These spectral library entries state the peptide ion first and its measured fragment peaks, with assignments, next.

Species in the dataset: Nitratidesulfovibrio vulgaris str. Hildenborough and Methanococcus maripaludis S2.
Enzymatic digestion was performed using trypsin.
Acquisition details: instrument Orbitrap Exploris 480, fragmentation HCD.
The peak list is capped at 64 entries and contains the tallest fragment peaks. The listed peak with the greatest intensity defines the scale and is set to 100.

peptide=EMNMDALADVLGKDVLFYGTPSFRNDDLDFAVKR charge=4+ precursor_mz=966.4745
102.055 12 a1
107.396 10
120.081 30 Imm-F
129.103 21
136.076 14 Imm-Y
167.082 17 internal PS-H2O
175.119 20 y1
185.093 26 internal PS
233.096 48 a2
243.081 12 b2-H2O
245.078 16
246.091 11 internal MN
261.091 20 b2
300.157 9 internal DAL
357.123 60 b3-H2O
375.134 31 b3
412.166 15
488.163 11 b4-H2O
513.302 10
603.190 23 b5-H2O
620.390 28 y5
674.229 23 b6-H2O
675.220 11 b6-NH3
749.431 31
787.308 9 b7-H2O
807.453 12
828.459 11
840.432 54 y14²⁺
848.503 14 y7
887.453 12 y23³⁺
890.956 18 y15²⁺
919.467 94 y16²⁺
925.487 16
957.538 21
957.988 15
958.507 17
962.001 10
996.508 22 y26³⁺
1000.998 89 y17²⁺
1020.187 44 y27³⁺
1022.509 16
1057.882 39 y28³⁺
1066.513 10
1074.537 100 y18²⁺
1081.560 42 y29³⁺
1114.223 10
1119.902 67 y30³⁺
1131.079 57 y19²⁺
1145.276 12
1163.577 31 y31³⁺
1168.957 14
1169.585 11
1180.622 13 y20²⁺
1181.107 17
1193.645 15
1195.917 9
1201.592 55 y32³⁺
1238.119 24 y21²⁺
1239.099 16
1302.659 11
1330.667 36 y23²⁺
1387.207 18 y24²⁺
1485.692 9 b14-H2O
1497.859 16
Probability: 99%

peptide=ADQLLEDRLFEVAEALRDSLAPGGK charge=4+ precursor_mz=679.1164
101.071 30 Imm-Q
120.081 27 Imm-F
129.103 13 y1-H2O
141.067 12
147.114 7 y1
159.078 13 a2
187.072 22 b2
204.099 4
204.136 7 y2
212.104 3 internal PGG
214.156 4
215.140 4
221.130 7
244.093 10 internal DQ
244.167 4
315.131 44 b3
340.201 4 y4-H2O
358.211 47 y4
383.196 4
400.222 4 a4
428.214 13 b4
429.245 6 y5
503.288 3
542.811 11 y11²⁺
604.333 7
607.336 10 y12²⁺
628.101 13
628.345 22
628.591 11
629.363 4 y7
642.853 24 y13²⁺
682.035 27 y19³⁺
692.388 18 y14²⁺
703.399 10
719.047 5
725.051 58 y20³⁺
756.746 3
756.909 15 y15²⁺
762.745 100 y21³⁺
766.401 4
800.444 63 y22³⁺
830.441 13 y16²⁺
837.129 6
837.453 20 b23³⁺
843.133 22 y23³⁺
844.444 4
881.474 12 y24³⁺
894.428 10
908.466 11
929.498 6
941.482 4 b8
951.516 5
965.017 15
1021.556 14
1026.563 4
1070.554 4
1071.578 4
1077.082 5
1077.558 5 b19-H2O²⁺
1078.559 13 y20-NH3²⁺
1080.554 4
1085.581 4
1086.085 6
1127.589 4
Probability: 99%

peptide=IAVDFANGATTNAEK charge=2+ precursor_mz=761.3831
110.072 6
120.081 20 Imm-F
129.102 16 y1-H2O
130.087 5 y1-NH3
143.118 10 internal AV-CO
147.113 13 y1
157.134 36 a2
171.113 8 internal AV
185.129 100 b2
215.103 10 internal VD
219.115 4 internal FA
235.108 7 internal DF-CO
239.176 8
258.147 5 y2-H2O
263.103 10 internal DF
276.157 8 y2
284.197 14 b3
286.140 18 internal AVD
287.178 5
333.165 5
334.139 11 internal DFA
347.193 8 y3
351.178 13
362.173 13 internal VDF
376.186 10
388.187 4
399.225 22 b4
405.173 4
405.220 5
433.210 15 internal AVDF
444.211 4 y4-NH3
447.224 17
461.238 16 y4
501.274 6
504.245 8
518.263 9
546.295 7 b5
562.282 24 y5
630.294 4
646.318 4
662.365 8
663.333 32 y6
731.380 4 b7
733.430 23
734.367 16 y7
743.422 7
744.400 9
752.398 6
752.873 6 parent-NH3²⁺
753.388 4
791.392 59 y8
888.408 12 y9-NH3
905.435 82 y9
959.449 11 y10-NH3
976.472 81 y10
978.490 4
1106.536 6
1123.540 44 y11
1220.582 5
1221.547 11 y12-NH3
1238.568 62 y12
1240.586 8
1337.644 18 y13
1408.675 7 y14
Probability: 99%

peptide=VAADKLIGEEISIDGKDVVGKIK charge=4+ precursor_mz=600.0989
102.055 10 Imm-E
129.102 96 y1-H2O
130.087 11 y1-NH3
143.118 81 a2
147.113 22 y1
171.113 67 b2
173.129 16 internal IS-CO
186.124 18 internal GK
187.072 10 internal AD
201.124 11 internal IS
221.097 8
226.120 9
244.130 14 internal DK
249.091 9
260.197 17 y2
315.168 10 internal ADK
316.115 10 internal GEE
386.203 8 internal AADK
410.241 15
428.251 28 internal ADKL
445.315 20 y4
472.302 27 y9²⁺
499.289 20
529.817 25 y10²⁺
541.335 17
544.383 16 y5
586.359 17 y11²⁺
594.304 28
598.358 19 b6
612.375 16
629.873 74 y12²⁺
643.452 9 y6
681.072 15 y19³⁺
686.417 32 y13²⁺
711.441 8 b7
716.703 18
719.413 13 y20³⁺
721.388 9
737.090 10
743.091 64 y21³⁺
750.937 20 y14²⁺
758.480 23 y7
760.771 8
766.772 100 y22³⁺
770.916 17
798.444 9
799.431 10
815.456 10 y15²⁺
834.964 9 y16-H2O²⁺
835.461 13 y16-NH3²⁺
843.970 79 y16²⁺
851.964 10
856.438 11
891.507 10 y17-H2O²⁺
897.509 9 b9
900.514 66 y17²⁺
909.451 12
927.484 17
943.602 20 y9
957.055 44 y18²⁺
1026.546 25 b10
1058.623 31 y10
1171.714 9 y11
1258.738 17 y12
Probability: 99%

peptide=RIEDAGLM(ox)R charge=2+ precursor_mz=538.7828
129.103 1
175.120 4 y1
241.131 1
443.242 1
465.239 4
471.742 2
477.259 1
498.269 10
499.300 6 y5-CH4SO
506.782 100 parent-CH4SO²⁺
514.263 9 b4
529.778 3 parent-H2O²⁺
530.269 4 parent-NH3²⁺
563.300 4 y5
614.328 1 a6
642.320 2 b6
727.416 1 a7
743.367 1 y7-CH4SO
755.408 3 b7
838.444 1 b8-CH4SO
856.458 2 y8-CH4SO
953.506 1
Probability: 99%

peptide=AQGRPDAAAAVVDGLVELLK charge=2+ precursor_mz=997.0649
110.788 32
110.833 11
110.844 42
110.900 15
120.081 22
129.103 62 y1-H2O
130.087 13 y1-NH3
136.076 23
143.082 12 internal AA
147.113 36 y1
159.092 12
171.113 13 internal AV
175.120 11
200.104 16 b2
201.125 11 internal VE-CO
214.120 14 internal AAA
215.140 16
229.119 13 internal VE
260.197 37 y2
284.198 11
342.204 13 internal LVE
373.282 34 y3
413.229 23 b4
448.227 10
455.233 28 b10²⁺
502.326 36 y4
504.767 49 b11²⁺
554.303 19 b12²⁺
601.395 16 y5
611.807 18 b13²⁺
625.307 43 b6
640.326 100 b14²⁺
647.333 11
682.869 31
696.870 69 b15²⁺
746.405 43 b16²⁺
761.888 10
767.387 10 b8
771.503 57 y7
810.926 47 b17²⁺
838.423 14 b9
867.464 21 b18²⁺
881.458 15 a10
886.523 15 y8
909.460 30 b10
910.476 16
979.535 14
985.579 12
988.049 11 parent-H2O²⁺
988.550 21 parent-NH3²⁺
990.547 15
991.532 14
1008.528 47 b11
1107.601 28 b12
1108.587 15
1222.621 72 b13
1279.644 20 b14
1280.664 14
1368.818 19 y14
1392.734 28 b15
1491.817 18 b16
1492.793 16
1620.825 24 b17
1733.953 17 b18
Probability: 99%